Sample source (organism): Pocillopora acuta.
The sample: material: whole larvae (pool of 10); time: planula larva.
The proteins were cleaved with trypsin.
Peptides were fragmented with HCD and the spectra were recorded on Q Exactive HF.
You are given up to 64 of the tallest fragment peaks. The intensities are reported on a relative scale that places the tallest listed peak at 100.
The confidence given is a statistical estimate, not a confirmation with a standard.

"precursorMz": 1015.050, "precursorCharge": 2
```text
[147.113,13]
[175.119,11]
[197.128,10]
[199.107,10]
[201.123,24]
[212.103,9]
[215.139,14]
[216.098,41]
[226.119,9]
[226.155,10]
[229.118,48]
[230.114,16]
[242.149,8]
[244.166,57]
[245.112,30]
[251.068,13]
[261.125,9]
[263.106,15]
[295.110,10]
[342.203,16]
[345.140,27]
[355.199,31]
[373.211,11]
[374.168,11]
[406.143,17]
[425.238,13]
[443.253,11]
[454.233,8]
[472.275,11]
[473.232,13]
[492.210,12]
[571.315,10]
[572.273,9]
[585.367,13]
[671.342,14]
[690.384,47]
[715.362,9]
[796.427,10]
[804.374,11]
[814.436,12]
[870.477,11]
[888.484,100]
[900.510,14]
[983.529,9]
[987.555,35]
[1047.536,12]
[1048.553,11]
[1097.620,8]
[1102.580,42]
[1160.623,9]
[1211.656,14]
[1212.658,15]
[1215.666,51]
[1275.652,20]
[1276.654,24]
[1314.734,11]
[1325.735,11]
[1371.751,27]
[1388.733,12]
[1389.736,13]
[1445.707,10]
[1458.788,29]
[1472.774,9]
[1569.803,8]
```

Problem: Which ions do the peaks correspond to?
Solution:
147.113 y1
690.384 y6
888.484 y8
987.555 y9
1102.580 y10
1215.666 y11
1314.734 y12
1371.751 y13
1458.788 y14
229.118 b2
342.203 b3
443.253 b4
571.315 b5
715.362 b7
814.436 b8
870.477 y8-H2O
425.238 b4-H2O
796.427 b8-H2O
201.123 a2
197.128 int. VP
199.107 int. PT
212.103 int. TQ-H2O
215.139 int. IT
216.098 int. QS
230.114 int. TQ
374.168 int. TQSG
572.273 int. PTPFE
671.342 int. PTPFEV

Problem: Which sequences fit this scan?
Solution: VEITQSGVIDVPTPFEVAK - very strong

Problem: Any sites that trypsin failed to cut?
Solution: No.

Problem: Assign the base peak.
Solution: You are looking at y8 at m/z 888.484, which corresponds to the last 8 residues (PTPFEVAK), charge 1+.

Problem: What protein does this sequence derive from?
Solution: peptidylprolyl isomerase (pdam_00014048, A0A3M6TUJ7, Pocillopora damicornis), residues 579 to 597 (other genes whose proteins hold it: 1).

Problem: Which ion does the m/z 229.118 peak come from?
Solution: m/z 229.118 is due to b2, that is, the first 2 residues (VE), charge 1+.